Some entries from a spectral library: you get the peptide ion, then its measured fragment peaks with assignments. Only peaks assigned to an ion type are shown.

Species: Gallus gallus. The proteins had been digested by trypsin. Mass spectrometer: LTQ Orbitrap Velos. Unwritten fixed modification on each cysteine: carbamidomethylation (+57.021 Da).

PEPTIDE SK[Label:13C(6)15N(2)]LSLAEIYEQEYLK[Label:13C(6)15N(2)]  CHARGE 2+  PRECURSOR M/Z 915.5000
BEGIN PEAKS
Peak: 101.07 / 37 (immonium Q)
Peak: 102.06 / 32 (immonium E)
Peak: 136.08 / 97 (immonium Y)
Peak: 137.12 / 184 (y(1)-H2O+)
Peak: 155.13 / 36 (y(1)+)
Peak: 224.15 / 114 (b(2)+)
Peak: 268.21 / 29 (y(2)+)
Peak: 319.22 / 55 (b(3)-H2O+)
Peak: 337.23 / 72 (b(3)+)
Peak: 424.27 / 50 (b(4)+)
Peak: 537.35 / 34 (b(5)+)
Peak: 560.32 / 31 (y(4)+)
Peak: 608.39 / 29 (b(6)+)
Peak: 688.38 / 16 (y(5)+)
Peak: 700.37 / 16 (b(12)++)
Peak: 737.43 / 35 (b(7)+)
Peak: 817.42 / 30 (y(6)+)
Peak: 980.48 / 116 (y(7)+)
Peak: 1093.57 / 72 (y(8)+)
Peak: 1222.61 / 92 (y(9)+)
Peak: 1293.64 / 220 (y(10)+)
Peak: 1406.74 / 45 (y(11)+)
Peak: 1493.76 / 201 (y(12)+)
Peak: 1562.79 / 16 (b(13)+)
Peak: 1606.84 / 107 (y(13)+)
Peak: 1830.00 / 999 (parent+)
END PEAKS
Match confidence: 99%